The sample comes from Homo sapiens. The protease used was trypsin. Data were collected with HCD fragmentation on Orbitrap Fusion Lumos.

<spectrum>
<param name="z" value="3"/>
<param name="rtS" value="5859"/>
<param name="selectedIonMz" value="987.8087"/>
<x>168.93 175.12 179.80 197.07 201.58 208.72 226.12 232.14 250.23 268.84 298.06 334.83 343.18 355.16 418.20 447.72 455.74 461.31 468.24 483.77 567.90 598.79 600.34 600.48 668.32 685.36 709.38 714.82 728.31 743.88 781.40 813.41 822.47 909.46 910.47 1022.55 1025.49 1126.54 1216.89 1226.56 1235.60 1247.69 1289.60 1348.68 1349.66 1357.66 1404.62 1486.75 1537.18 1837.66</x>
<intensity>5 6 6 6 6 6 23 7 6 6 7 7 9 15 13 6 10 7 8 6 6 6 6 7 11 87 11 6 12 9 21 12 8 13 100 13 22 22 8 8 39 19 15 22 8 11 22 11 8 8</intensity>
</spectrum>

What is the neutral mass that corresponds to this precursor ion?
The calculation (m/z − 1.00728) × 3 returns 2960.404 Da.

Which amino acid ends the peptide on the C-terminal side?
Arginine, symbol R.

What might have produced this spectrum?
AEPQELLQLDGYTVDYTDPQPGLEGGR
Confidence: high, 99%
Not ruled out: n/a

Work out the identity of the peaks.
y1 at 175.12; internal PQ at 226.12; y2 at 232.14; y7++ at 343.18; internal EPQ at 355.16; y4 at 418.20; y9++ at 455.74; internal PQEL at 468.24; b6 at 668.32; y7 at 685.36; internal PQELLQ at 709.38; b7 at 781.40; y8 at 813.41; b8 at 909.46; y9 at 910.47; b9 at 1022.55; y10 at 1025.49; y11 at 1126.54; y12 at 1289.60; b12 at 1357.66; y13 at 1404.62

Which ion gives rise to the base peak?
m/z 910.47 is identified as y9, representing the last 9 residues (PQPGLEGGR), charge 1+.

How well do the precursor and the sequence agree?
The calculated m/z comes out at 987.8086, for an error of +0.1 ppm.

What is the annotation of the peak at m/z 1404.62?
Peak at m/z 1404.62, assigned y13: the last 13 residues (DYTDPQPGLEGGR), charge 1+.

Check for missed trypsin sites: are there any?
None.